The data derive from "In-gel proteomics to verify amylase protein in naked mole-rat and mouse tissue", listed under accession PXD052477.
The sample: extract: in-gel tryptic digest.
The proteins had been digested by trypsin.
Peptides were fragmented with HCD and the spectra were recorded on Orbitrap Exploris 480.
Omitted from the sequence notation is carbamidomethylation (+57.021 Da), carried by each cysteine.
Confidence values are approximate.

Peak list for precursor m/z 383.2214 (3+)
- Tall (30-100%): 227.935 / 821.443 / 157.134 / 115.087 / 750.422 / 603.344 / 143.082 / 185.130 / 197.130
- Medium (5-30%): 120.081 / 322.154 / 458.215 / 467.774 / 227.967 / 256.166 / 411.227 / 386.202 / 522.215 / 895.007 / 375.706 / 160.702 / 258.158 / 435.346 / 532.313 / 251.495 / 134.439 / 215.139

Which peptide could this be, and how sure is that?
AAALAFAKEGAK (very high, 99%)

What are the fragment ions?
115.09 a2
120.08 Imm-F
143.08 b2
157.13 int(AL-CO)
185.13 int(AL)
256.17 int(AAL)
375.71 y7^2
386.20 y4-H2O
411.23 y8^2
467.77 y9^2
532.31 y5
603.34 y6
750.42 y7
821.44 y8

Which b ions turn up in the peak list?
b2.

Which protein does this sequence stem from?
Dehydrogenase/reductase SDR family member 6 (GW7_21123, G5BXB0, Heterocephalus glaber), residues 55 to 66; it is shared, with other genes numbering 1.

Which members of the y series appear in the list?
y5, y6, y7, y8 and y9.

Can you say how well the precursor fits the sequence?
That is an error of +2.3 ppm, since the calculated m/z is 383.2205.